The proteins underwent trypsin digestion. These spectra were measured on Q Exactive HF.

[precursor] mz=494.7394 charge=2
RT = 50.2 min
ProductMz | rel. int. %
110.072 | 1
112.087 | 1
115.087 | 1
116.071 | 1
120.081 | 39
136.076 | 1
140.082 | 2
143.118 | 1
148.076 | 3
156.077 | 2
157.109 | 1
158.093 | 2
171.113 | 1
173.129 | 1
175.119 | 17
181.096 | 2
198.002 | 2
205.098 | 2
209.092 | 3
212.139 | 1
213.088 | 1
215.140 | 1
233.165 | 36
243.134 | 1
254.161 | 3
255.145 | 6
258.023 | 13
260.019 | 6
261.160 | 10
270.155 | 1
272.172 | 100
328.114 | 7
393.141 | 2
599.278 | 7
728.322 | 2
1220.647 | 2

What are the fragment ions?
{"175.12": "y1", "272.17": "y2", "599.28": "y5", "728.32": "y6", "261.16": "b2", "157.11": "y1-H2O", "158.09": "y1-NH3", "254.16": "y2-H2O", "255.15": "y2-NH3", "233.17": "a2", "213.09": "internal-PD", "215.14": "internal-LE-CO", "243.13": "internal-LE", "328.11": "internal-PDD", "112.09": "Imm-R-NH3", "120.08": "Imm-F"}

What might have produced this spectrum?
FLEPDDPR - 0.98